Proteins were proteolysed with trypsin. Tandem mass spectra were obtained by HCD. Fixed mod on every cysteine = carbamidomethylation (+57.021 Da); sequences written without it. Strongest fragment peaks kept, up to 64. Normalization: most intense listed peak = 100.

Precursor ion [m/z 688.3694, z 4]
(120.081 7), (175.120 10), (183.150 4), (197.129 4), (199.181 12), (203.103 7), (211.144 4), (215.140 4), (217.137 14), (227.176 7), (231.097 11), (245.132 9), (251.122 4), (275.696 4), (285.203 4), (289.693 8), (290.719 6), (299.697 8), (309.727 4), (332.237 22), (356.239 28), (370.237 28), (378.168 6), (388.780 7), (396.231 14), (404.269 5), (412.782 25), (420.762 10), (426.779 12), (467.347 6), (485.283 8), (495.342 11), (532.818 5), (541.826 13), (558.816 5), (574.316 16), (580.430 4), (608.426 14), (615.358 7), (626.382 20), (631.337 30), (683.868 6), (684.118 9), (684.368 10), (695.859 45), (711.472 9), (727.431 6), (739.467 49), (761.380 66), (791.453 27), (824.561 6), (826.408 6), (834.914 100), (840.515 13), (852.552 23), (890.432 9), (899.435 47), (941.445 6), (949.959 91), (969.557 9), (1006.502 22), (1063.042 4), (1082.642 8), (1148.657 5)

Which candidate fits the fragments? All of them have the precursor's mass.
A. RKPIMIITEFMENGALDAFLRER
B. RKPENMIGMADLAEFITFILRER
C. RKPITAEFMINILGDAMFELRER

A; RKPIMIITEFMENGALDAFLRER. Per candidate, the matched b and y ions number 22 for A, 2 for B and 3 for C.

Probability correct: 0.99
Ions assigned: 834.914: y14(2+) | 949.959: y16(2+) | 761.380: y13(2+) | 739.467: b6 | 899.435: y15(2+) | 695.859: y12(2+) | 631.337: y11(2+) | 370.237: b6(2+) | 791.453: y6 | 852.552: b7 | 1006.502: y17(2+) | 626.382: b5 | 574.316: y10(2+) | 217.137: int(IM-CO) | 396.231: y6(2+) | 541.826: b9(2+) | 199.181: int(II-CO) | 426.779: b7(2+) | 231.097: int(TE) | 495.342: b4 | 175.120: y1 | 684.368: prec-NH3(4+)+i | 890.432: y15-H2O(2+) | 684.118: prec-NH3(4+) | 245.132: int(IM) | 711.472: a6 | 1082.642: b9 | 203.103: int(TE-CO) | 615.358: b10(2+) | 227.176: int(II) | 120.081: F immonium | 941.445: y16-NH3(2+) | 683.868: prec-H2O(4+) | 378.168: int(TEF) | 467.347: a4 | 824.561: a7 | 826.408: y14-NH3(2+) | 532.818: b9-H2O(2+) | 285.203: b2 | 215.140: int(IT) | 211.144: int(PI) | 1063.042: y18(2+) | 197.129: int(IT-H2O) | 183.150: int(PI-CO)